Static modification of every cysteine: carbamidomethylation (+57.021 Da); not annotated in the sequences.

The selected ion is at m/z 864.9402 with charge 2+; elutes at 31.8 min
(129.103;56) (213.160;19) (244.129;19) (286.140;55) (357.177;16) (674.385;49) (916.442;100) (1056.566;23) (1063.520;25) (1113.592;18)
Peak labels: 1056.566 y10 | 1113.592 y11 +G | 286.140 b3 +DAV | 357.177 b4 +A | 129.103 y1-H2O
Ranking: {"DAVAASTGPITTQSANPK": "possible"}
Observed mass: 1727.866 Da

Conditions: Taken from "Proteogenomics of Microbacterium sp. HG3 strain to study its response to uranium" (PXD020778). The sample analysed here came from Microbacterium sp. Experimental condition: strain: HG3. The digestion used trypsin. Source instrument: Q Exactive HF.